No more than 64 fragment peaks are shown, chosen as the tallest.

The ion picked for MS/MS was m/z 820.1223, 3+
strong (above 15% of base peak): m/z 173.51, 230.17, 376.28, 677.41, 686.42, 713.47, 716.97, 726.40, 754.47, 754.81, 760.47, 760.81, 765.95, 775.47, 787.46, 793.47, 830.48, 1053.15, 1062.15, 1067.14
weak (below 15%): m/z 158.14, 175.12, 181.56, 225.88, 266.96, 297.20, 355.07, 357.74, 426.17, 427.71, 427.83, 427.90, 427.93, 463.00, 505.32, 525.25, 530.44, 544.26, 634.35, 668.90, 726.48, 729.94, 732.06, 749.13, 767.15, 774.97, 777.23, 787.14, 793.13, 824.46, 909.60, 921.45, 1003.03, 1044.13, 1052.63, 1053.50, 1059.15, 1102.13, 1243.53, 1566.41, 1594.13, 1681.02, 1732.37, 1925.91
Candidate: [TMT6plex]-GK[TMT6plex]S[Phospho]PVPK[TMT6plex]S[Phospho]PVEEK[TMT6plex]
Match confidence: high, 99%
Modifications: a TMT 6/10/11-plex tag on the N-terminus, a TMT 6/10/11-plex tag on K2, phosphorylation on S3, a TMT 6/10/11-plex tag on K7, phosphorylation on S8 and a TMT 6/10/11-plex tag on K13 | Monoisotopic mass: 2457.3457 Da | Error: -0.2 ppm | Bonds covered: 5 of 12 | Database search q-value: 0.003 | Protein: Neurofilament medium polypeptide (NEFM, P07197) | Organism: Homo sapiens | Residues the ladder does not order: G1-S3, P4-V5, P6-S8, P9-E11
Assigned peaks: 376.28: y1; 505.32: y2; 830.48: y5; 726.40: y8^2; 824.46: y10^2; 677.41: y8-H3PO4^2; 775.47: y10-H3PO4^2; 713.47: b3-H3PO4; 909.60: b5-H3PO4; 765.95: b8-H3PO4^2; 787.46: p-H3PO4^3; 230.17: intact tag

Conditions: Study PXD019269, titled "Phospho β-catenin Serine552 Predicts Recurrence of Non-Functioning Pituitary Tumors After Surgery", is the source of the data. Taxonomy: Homo sapiens. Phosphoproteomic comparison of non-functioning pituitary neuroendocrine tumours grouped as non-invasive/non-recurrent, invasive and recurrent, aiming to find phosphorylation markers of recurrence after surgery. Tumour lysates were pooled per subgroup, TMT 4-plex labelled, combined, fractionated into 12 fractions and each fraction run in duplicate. Experimental condition: material: pituitary tumour tissue; clinical group: non-functioning pituitary tumour; extract: TiO2 phosphopeptide enrichment; tmt channels: non-invasive/non-recurrent (126), invasive (127, 129), recurrent (130); fraction: bRPLC fraction 6. Digest: trypsin. These are HCD spectra acquired on LTQ Orbitrap.